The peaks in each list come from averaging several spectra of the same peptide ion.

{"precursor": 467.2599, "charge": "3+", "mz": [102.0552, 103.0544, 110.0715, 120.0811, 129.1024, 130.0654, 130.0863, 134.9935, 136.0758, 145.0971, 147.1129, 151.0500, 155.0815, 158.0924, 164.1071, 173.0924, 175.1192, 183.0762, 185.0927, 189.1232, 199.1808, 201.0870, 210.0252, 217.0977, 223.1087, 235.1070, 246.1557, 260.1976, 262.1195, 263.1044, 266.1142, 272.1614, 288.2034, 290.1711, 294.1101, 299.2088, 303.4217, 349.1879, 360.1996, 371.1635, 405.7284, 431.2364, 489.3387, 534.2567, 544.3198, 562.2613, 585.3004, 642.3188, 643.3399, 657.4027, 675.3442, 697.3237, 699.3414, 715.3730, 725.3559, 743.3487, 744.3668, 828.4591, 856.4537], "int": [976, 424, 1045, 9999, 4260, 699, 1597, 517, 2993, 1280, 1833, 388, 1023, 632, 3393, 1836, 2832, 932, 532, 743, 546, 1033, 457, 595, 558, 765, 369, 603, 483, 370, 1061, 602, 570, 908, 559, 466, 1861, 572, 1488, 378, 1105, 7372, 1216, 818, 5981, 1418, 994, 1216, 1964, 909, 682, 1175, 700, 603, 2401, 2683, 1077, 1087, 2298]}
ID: IRAEDGTLLANAR - 99%
Modified residues: none
Monoisotopic mass: 1398.7579 Da
Cleavages seen: 8 of 12
Protein match: Probable outer membrane usher protein EcpC (ecpC, P77802)
Location: 754-766
Peaks accounted for: immonium E (102.0552); y1-NH3 (158.0924); y1 (175.1192); y2 (246.1557); internal GTL (272.1614); y3 (360.1996); y4 (431.2364); y5 (544.3198); b5 (585.3004); b6 (642.3188); y6 (657.4027); b7-H2O (725.3559); a8 (828.4591); b8 (856.4537)

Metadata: In terms of species, the sample is from Escherichia coli. Precursors were fragmented using HCD.